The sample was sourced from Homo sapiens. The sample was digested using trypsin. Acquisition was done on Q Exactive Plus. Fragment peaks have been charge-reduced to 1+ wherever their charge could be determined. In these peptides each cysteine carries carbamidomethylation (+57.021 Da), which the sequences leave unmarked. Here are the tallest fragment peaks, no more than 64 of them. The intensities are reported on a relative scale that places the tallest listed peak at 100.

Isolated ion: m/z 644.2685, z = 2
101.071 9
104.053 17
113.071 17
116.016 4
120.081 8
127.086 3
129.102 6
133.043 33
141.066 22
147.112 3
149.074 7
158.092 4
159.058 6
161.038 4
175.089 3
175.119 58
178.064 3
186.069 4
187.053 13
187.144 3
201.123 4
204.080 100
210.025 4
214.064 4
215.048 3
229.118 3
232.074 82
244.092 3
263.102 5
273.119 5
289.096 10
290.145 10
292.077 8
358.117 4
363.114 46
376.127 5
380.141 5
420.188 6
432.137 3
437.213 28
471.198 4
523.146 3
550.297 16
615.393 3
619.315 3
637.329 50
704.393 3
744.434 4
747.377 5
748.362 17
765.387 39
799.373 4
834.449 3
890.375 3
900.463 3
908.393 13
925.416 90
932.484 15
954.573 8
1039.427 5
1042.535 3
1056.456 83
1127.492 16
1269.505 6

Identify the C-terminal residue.
Arginine, written R.

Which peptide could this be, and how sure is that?
CAMCQSIFDR (very strong, 99%)

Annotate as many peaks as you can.
101.071 immonium Q, 104.053 immonium M, 120.081 immonium F, 133.043 a1, 158.092 y1-NH3, 175.119 y1, 201.123 internal SI, 204.080 a2, 214.064 b2-H2O, 232.074 b2, 263.102 internal FD, 273.119 y2-NH3, 289.096 internal CQ, 290.145 y2, 292.077 internal MC, 358.117 internal CQS-H2O, 363.114 b3, 376.127 internal CQS, 420.188 y3-NH3, 437.213 y3, 523.146 b4, 550.297 y4, 619.315 y5-H2O, 637.329 y5, 747.377 y6-H2O, 748.362 y6-NH3, 765.387 y6, 908.393 y7-NH3, 925.416 y7, 1039.427 y8-NH3, 1056.456 y8, 1127.492 y9

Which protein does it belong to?
Serine protease inhibitor Kazal-type 5 (SPINK5, Q9NQ38), residues 882 to 891.

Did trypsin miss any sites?
Missed cleavages: none.

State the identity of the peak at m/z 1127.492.
Peak at m/z 1127.492, assigned y9: the last 9 residues (AMCQSIFDR), charge 1+.

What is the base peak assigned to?
Peak m/z 204.080 -> a2: the first 2 residues (CA), charge 1+, minus CO.